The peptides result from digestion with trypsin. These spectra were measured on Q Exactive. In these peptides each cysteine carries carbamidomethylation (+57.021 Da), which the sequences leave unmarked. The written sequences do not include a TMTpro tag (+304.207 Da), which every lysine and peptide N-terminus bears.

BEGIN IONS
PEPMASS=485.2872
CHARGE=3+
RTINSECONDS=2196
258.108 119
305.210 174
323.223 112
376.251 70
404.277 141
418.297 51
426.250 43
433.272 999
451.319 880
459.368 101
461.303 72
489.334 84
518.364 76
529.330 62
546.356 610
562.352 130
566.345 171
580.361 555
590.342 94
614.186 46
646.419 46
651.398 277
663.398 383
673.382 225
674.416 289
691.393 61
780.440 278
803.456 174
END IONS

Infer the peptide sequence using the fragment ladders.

The precursor sits at m/z 485.2872 with charge 3+, so the neutral mass is 1452.840 Da.

From a start of water plus a proton (19.018), the y ions read from the C-terminal end:
y1 451.319: +432.301 = K(+304.21)
y2 580.361: +129.042 = E
y3 651.398: +71.037 = A
y4 780.440: +129.042 = E
Going from the last y ion to the whole peptide (MH+): 673.41 = an unread stretch

Here is the b series, read from the N-terminus and starting from a proton (1.007):
b1 433.272: +432.265 = Q with the terminal +304.21
b2 546.356: +113.084 = L/I
b3 674.416: +128.060 = Q
b4 803.456: +129.040 = E
Subtract the last b ion from the whole peptide (MH+, less water): 632.38 = an unread stretch

Match = QLQEAEK, mass (calc.) = 1452.843 Da. Telling L from I takes more than these masses.

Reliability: 0.99
Peak identities:
- QE internal, 258.11
- b1, 433.27
- y1, 451.32
- a2, 518.36
- b2-NH3, 529.33
- b2, 546.36
- y2-H2O, 562.35
- y2, 580.36
- a3, 646.42
- y3, 651.40
- b3, 674.42
- y4, 780.44
- b4, 803.46